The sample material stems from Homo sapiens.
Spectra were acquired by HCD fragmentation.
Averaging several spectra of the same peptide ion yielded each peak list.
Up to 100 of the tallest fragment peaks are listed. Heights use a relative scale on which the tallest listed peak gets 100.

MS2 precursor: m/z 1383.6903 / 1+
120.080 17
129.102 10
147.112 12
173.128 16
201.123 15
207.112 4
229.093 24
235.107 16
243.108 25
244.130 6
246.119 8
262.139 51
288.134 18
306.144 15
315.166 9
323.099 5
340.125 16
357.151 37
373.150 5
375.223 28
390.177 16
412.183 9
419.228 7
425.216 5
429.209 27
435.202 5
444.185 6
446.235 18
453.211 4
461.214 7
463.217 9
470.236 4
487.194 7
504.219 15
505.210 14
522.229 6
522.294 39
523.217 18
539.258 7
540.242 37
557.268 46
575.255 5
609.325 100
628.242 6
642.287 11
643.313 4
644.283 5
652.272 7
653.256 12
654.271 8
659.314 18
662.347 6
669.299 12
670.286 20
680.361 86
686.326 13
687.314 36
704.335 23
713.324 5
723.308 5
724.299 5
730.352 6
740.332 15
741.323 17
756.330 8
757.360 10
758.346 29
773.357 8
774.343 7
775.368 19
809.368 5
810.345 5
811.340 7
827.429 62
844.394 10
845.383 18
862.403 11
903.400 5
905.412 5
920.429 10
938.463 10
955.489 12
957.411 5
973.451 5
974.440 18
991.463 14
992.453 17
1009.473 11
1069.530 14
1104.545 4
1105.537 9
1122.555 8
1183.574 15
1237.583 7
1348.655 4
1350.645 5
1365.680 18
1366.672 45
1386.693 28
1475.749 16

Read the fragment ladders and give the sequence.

From precursor m/z 1383.6903 and charge 1+, the neutral mass comes to 1382.683 Da.

Reading from the C-terminal end, the y series starts at water plus a proton (19.018):
y1 147.112: +128.094 = K
y2 262.139: +115.027 = D
y3 375.223: +113.084 = L/I
y4 522.294: +147.071 = F
y5 609.325: +87.031 = S
y6 680.361: +71.036 = A
y7 827.429: +147.068 = F
y8 955.489: +128.060 = Q
y9 1069.530: +114.041 = N
y10 1183.574: +114.044 = N
From: last y ion; to: whole peptide (MH+); difference: 200.12 = a gap (could be L/I + S, or T + V, in either order)

We read the b series from the N-terminus, starting from a proton (1.007):
b2 201.123: +200.116 = a gap (could be L/I + S, or T + V, in either order)
b3 315.166: +114.043 = N
b4 429.209: +114.043 = N
b5 557.268: +128.059 = Q
b6 704.335: +147.067 = F
b7 775.368: +71.033 = A
b8 862.403: +87.035 = S
b9 1009.473: +147.070 = F
b10 1122.555: +113.082 = L/I
b11 1237.583: +115.028 = D
Remaining mass between the last b ion and MH+ - H2O: 128.10 = K

These singly charged ions give only part of the sequence: (200.116 Da)NNQFASFLDK. L is written for L/I.

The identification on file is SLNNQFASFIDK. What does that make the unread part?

200.116 Da is SL, whose residues add up to 200.116.
Peptide mass: 1382.683 Da (calculated).

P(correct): 99%
Ion assignments: 120.080 = imm F | 129.102 = y1-18 | 147.112 = y1 | 173.128 = a2 | 201.123 = b2 | 207.112 = int. SF-28 | 229.093 = int. NN | 235.107 = int. SF | 243.108 = int. NQ | 244.130 = y2-18 | 262.139 = y2 | 288.134 = int. FAS-18 | 306.144 = int. FAS | 315.166 = b3 | 357.151 = int. NNQ | 375.223 = y3 | 390.177 = int. NQF | 419.228 = int. ASFI | 429.209 = b4 | 453.211 = int. FASF | 461.214 = int. NQFA | 463.217 = int. SFID | 470.236 = int. LNNQ | 504.219 = int. NNQF | 522.294 = y4 | 557.268 = b5 | 609.325 = y5 | 662.347 = y6-18 | 680.361 = y6 | 686.326 = b6-18 | 687.314 = b6-17 | 704.335 = b6 | 757.360 = b7-18 | 758.346 = b7-17 | 775.368 = b7 | 827.429 = y7 | 844.394 = b8-18 | 845.383 = b8-17 | 862.403 = b8 | 938.463 = y8-17 | 955.489 = y8 | 991.463 = b9-18 | 992.453 = b9-17 | 1009.473 = b9 | 1069.530 = y9 | 1104.545 = b10-18 | 1105.537 = b10-17 | 1122.555 = b10 | 1183.574 = y10 | 1237.583 = b11 | 1365.680 = parent-18 | 1366.672 = parent-17